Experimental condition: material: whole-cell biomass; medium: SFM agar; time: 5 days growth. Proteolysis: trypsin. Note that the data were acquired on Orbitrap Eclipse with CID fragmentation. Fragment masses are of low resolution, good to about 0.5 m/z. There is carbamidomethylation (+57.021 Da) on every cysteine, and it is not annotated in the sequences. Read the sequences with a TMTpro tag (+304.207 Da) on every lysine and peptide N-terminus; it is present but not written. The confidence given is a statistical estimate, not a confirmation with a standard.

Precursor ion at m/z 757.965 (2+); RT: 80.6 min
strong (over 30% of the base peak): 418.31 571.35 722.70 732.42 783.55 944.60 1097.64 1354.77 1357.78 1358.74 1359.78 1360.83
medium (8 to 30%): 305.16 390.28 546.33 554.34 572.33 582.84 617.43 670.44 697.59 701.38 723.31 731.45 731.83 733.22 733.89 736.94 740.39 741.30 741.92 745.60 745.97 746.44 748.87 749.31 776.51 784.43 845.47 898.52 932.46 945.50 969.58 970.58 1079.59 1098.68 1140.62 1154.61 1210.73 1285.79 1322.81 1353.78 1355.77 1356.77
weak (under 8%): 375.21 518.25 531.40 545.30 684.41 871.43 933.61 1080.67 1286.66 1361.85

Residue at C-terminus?
Arginine, symbol R.

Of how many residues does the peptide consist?
Number of residues: 11.

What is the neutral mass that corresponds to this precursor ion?
1513.915 Da [(m/z − 1.00728) × 2].

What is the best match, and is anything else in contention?
* IQADLVPISVR [99%]

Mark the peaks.
571.35 -> y5; 670.44 -> y6; 783.55 -> y7; 898.52 -> y8; 969.58 -> y9; 1097.64 -> y10; 418.31 -> b1; 546.33 -> b2; 617.43 -> b3; 732.42 -> b4; 845.47 -> b5; 944.60 -> b6; 1154.61 -> b8; 554.34 -> y5-17; 1079.59 -> y10-18; 1322.81 -> b10-18; 390.28 -> a1; 518.25 -> a2; 748.87 -> precursor-18^2+; 572.33 -> y5 isotope; 733.22 -> b4 isotope; 784.43 -> y7 isotope; 945.50 -> b6 isotope; 970.58 -> y9 isotope; 1098.68 -> y10 isotope

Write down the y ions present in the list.
y5, y6, y7, y8, y9 and y10.

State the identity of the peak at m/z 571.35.
The ion y5 gives the peak at m/z 571.35; it corresponds to the last 5 residues (PISVR), charge 1+.

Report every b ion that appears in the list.
b1, b2, b3, b4, b5, b6 and b8.